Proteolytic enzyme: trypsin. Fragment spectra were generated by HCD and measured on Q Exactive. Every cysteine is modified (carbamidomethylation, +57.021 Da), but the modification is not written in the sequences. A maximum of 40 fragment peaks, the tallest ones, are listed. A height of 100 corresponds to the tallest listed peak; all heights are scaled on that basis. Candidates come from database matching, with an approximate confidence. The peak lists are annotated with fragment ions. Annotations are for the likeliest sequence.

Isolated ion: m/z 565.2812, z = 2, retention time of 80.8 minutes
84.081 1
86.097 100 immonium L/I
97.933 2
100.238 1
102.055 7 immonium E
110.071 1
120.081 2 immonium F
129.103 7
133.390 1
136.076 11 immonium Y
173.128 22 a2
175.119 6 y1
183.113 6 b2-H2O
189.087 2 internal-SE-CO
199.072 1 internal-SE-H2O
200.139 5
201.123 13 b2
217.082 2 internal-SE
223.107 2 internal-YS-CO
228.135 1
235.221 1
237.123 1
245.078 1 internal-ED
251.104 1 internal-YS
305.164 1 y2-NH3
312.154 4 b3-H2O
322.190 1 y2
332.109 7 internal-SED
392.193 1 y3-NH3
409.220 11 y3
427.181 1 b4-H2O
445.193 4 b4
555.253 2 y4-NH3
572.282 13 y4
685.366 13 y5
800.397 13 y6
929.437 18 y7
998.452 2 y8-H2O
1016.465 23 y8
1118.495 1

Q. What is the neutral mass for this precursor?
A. M = (m/z − 1.00728) × 2 = 1128.548 Da.

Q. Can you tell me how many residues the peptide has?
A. 9 amino acid residues.

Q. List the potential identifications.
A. {"ISEDLYSFR": 0.99}